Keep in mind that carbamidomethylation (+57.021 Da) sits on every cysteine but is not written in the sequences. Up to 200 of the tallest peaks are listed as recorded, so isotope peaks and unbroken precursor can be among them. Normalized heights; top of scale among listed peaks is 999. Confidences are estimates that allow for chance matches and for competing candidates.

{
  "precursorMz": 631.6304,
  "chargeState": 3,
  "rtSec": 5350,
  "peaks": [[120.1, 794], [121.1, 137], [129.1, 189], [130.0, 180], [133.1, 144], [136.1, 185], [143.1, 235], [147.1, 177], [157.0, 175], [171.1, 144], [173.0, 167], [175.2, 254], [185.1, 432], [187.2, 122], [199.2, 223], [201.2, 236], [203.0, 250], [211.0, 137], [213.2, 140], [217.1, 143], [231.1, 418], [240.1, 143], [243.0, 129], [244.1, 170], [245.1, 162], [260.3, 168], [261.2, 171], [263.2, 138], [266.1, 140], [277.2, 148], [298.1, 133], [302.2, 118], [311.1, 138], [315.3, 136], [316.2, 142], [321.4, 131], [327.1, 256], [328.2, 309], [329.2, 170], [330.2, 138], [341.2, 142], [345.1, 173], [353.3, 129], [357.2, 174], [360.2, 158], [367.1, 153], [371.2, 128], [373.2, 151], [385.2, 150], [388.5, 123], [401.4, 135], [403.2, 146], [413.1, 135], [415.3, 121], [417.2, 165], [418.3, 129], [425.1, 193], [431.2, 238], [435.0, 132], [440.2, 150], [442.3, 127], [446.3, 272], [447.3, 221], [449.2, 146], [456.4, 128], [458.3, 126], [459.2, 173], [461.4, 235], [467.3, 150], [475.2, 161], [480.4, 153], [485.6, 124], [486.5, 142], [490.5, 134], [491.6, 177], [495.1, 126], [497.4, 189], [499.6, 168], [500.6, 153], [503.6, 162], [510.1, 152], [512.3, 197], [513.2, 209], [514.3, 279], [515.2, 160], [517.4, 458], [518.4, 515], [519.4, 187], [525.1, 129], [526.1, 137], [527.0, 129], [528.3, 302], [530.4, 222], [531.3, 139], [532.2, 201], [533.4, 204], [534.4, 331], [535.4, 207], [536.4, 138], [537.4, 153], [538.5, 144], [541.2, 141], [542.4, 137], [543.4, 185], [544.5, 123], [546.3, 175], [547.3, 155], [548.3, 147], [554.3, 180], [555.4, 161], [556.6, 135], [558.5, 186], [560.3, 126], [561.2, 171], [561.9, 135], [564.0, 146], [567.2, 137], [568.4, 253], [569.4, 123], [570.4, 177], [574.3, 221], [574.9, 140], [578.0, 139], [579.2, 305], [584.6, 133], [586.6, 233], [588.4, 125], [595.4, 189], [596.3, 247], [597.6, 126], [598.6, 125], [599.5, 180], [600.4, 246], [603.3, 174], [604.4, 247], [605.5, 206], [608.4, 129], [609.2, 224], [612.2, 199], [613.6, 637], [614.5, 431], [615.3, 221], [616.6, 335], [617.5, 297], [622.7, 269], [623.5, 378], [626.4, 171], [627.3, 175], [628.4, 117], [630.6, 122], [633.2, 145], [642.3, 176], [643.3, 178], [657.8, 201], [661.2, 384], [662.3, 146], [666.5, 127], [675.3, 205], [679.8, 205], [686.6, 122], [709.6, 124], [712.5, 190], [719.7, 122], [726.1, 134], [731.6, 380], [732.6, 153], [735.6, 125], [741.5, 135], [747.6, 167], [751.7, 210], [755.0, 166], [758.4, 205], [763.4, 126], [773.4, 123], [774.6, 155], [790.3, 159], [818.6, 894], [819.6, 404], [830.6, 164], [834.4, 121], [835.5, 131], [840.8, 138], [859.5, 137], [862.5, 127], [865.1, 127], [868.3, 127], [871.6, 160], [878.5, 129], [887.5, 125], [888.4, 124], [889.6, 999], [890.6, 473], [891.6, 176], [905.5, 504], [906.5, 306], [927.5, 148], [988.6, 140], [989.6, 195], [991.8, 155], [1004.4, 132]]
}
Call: DDAEDDPFVASDVASVLK
Est. probability: 99%
Also possible: n/a
Modified residues: none; Calculated mass: 1891.8687 Da; Precursor mass error: +0.3 ppm; Bonds covered: 15 of 17; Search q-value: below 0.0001; From protein: Redoxin domain-containing protein (TGME49_286630, A0A125YMB2); Taxon: Toxoplasma gondii; Observed mass: 1891.869 Da
Marked peaks:
ion	m/z
imm(F)	120.1
y1	147.1
b2	231.1
y2	260.3
b3	302.2
b4	431.2
y4	446.3
y5	517.4
b5-H2O	528.3
b5	546.3
y6	616.6
b6	661.2
b6 13C	662.3
y7	731.6
y7 13C	732.6
b7	758.4
y8	818.6
y8 13C	819.6
y9 or y17++	889.6
b8	905.5
b8 13C	906.5
y10	988.6
b9	1004.4

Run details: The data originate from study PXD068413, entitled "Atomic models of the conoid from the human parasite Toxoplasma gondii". Sample: Toxoplasma gondii. Protease used: trypsin. Instrument | Orbitrap Eclipse. Fragments were measured at unit resolution, so match them within 0.5 m/z.